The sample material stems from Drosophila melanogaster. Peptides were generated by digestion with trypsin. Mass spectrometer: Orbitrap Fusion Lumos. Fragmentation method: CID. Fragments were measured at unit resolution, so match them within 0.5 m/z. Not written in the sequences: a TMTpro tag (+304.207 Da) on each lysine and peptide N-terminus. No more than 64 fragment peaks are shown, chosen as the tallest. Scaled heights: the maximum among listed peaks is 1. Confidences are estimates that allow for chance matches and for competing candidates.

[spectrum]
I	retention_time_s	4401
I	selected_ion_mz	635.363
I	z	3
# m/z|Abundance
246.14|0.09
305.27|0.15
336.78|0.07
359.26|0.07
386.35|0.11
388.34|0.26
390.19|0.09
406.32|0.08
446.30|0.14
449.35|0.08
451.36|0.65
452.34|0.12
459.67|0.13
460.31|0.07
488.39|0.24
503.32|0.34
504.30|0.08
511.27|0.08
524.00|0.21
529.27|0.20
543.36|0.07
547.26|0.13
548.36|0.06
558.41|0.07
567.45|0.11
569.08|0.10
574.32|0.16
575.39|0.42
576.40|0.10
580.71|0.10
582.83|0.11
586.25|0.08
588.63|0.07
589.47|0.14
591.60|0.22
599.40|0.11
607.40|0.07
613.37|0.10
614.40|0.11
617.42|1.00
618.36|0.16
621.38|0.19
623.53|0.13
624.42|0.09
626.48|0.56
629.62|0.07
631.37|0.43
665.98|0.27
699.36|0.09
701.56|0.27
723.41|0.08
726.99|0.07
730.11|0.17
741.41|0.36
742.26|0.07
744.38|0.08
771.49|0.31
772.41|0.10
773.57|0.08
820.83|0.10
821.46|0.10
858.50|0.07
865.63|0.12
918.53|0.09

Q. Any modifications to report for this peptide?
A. Negative.

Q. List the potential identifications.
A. GGGVPVFGANIGAGSLAR (prob. 0.99)

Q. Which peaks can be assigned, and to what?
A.
y2+: 246.14
y3+: 359.26
y4+: 446.30
y5+: 503.32
y5+ isotope: 504.30
b9++: 524.00
y12++: 567.45
y6+: 574.32
b4+: 575.39
b4+ isotope: 576.40
y7-H2O+: 613.37
y7+: 631.37
b13++: 701.56
b14++: 730.11
y8+: 744.38
b6+: 771.49
b6+ isotope: 772.41
y9+: 858.50
b17++: 865.63
b7+: 918.53

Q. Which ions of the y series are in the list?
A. y2, y3, y4, y5, y6, y7, y8, y9 and y12.

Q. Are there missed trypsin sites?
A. No.

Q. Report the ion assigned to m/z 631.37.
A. The ion y7+ accounts for m/z 631.37: the last 7 residues (GAGSLAR), charge 1+.